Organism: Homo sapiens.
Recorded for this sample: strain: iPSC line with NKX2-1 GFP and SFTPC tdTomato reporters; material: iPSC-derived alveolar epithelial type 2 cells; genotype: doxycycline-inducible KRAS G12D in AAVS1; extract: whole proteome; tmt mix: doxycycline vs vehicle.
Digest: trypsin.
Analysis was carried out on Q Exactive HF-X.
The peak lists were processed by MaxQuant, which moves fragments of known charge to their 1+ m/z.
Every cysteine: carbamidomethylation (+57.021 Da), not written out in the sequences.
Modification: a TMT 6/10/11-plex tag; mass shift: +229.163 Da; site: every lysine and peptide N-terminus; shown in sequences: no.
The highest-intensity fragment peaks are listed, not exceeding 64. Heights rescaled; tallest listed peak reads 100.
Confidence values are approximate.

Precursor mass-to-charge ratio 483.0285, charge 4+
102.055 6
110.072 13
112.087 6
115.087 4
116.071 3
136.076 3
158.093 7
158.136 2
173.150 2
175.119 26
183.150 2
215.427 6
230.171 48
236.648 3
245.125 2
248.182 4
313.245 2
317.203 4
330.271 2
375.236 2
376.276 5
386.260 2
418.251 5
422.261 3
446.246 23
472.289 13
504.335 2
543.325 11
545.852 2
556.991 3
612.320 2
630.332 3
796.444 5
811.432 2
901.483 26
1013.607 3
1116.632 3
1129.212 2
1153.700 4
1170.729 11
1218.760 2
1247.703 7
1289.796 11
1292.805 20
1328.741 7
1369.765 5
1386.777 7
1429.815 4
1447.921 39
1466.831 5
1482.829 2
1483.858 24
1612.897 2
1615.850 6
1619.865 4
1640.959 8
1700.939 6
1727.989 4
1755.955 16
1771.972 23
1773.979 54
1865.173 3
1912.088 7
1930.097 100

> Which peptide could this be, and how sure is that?
SEPSEKGGRAPLSR - 99%

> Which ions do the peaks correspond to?
imm. E	102.055
imm. R-NH3	112.087
y(1)-NH3	158.093
y(1)	175.119
whole tag	230.171
y(4)²⁺	236.648
y(2)-NH3	245.125
b(1)	317.203
y(3)	375.236
a(2)	418.251
b(2)	446.246
y(4)	472.289
y(5)	543.325
b(4)-H2O	612.320
b(4)	630.332
y(8)-NH3	796.444
b(6)	1116.632
y(9)-NH3	1153.700
y(9)	1170.729
b(9)	1386.777
y(12)-NH3	1466.831
y(12)	1483.858
y(13)	1612.897

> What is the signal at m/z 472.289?
The peak at m/z 472.289 is assigned to y(4), which represents the last 4 residues (PLSR), charge 1+.

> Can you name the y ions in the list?
y1, y3, y4, y5, y9, y12 and y13.

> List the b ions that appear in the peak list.
b1, b2, b4, b6 and b9.

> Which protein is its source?
Microtubule-associated protein 1S (MAP1S, Q66K74), residues 903 to 916.